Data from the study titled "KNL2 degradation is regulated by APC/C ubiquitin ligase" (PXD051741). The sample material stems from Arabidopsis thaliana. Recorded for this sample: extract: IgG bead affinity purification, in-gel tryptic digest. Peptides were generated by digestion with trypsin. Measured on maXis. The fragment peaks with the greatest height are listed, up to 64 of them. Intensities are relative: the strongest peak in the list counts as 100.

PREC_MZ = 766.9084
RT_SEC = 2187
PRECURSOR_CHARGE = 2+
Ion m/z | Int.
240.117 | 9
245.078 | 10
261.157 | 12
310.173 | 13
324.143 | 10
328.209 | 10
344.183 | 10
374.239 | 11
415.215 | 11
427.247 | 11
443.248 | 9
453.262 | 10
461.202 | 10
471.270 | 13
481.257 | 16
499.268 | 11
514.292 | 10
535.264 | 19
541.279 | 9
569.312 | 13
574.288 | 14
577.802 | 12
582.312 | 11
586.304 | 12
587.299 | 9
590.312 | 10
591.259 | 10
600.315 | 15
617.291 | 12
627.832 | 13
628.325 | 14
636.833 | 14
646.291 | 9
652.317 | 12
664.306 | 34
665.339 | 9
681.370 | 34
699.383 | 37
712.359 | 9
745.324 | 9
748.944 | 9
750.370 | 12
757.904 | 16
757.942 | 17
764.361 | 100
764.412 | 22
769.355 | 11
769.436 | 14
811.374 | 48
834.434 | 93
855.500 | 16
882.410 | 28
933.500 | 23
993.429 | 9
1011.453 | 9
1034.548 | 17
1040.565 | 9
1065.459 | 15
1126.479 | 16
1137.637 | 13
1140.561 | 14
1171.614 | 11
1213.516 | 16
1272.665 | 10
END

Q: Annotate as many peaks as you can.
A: 374.239 y3, 590.312 y5, 834.434 y7, 933.500 y8, 1034.548 y9, 1171.614 y10, 586.304 y10²⁺, 261.157 b2, 499.268 b4, 600.315 b5, 699.383 b6, 1272.665 b11, 636.833 b11²⁺, 577.802 y10-NH3²⁺, 628.325 y11-NH3²⁺, 481.257 b4-H2O, 582.312 b5-H2O, 681.370 b6-H2O, 627.832 b11-H2O²⁺, 471.270 a4, 757.904 precursor-H2O²⁺, 461.202 internal PFSE, 574.288 internal PFSEI

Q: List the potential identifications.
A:
#1 FITHTVPFSEINK, 99%
Probably mixed in: ESTSDEAFESC[Carbamidomethyl]LR, 2+, precursor 765.82. Ions: 535.264 y4, 664.306 y5, 811.374 y6, 882.410 y7, 1011.453 y8, 1126.479 y9, 1213.516 y10